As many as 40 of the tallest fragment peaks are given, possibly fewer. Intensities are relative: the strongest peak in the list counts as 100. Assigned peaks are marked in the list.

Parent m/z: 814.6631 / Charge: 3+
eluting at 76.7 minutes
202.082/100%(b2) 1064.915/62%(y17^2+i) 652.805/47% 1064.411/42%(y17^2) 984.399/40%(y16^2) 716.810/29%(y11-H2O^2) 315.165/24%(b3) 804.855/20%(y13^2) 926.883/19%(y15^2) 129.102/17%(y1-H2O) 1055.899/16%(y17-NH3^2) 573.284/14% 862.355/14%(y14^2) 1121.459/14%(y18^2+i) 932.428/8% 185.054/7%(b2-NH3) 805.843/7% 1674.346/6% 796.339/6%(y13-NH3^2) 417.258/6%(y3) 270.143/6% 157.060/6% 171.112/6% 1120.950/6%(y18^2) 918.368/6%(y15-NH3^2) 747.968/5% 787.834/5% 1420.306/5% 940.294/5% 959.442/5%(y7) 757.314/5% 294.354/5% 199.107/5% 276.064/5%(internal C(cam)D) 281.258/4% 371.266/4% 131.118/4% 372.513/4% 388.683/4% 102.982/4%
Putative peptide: SNIC(cam)DEDSATETC(cam)YTYDRNK 90%
Chemical formula: C97H148N28O42S2 | Calculated monoisotopic mass: 2440.9747 Da | Explained intensity: 73% | Cleavages seen: 8 of 19 | Protein: Immunoglobulin J chain (JCHAIN, P01591) | Residues: 111-130 | Stretches of unproven order: S1-N2, S8-C13, Y14-D17, R18-K20

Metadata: The sample was prepared from Homo sapiens. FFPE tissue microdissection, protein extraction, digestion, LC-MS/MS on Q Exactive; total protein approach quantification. Sample conditions: material: colorectal tissue, microdissected cells (FFPE); clinical group: normal mucosa. Peptides were fragmented with HCD.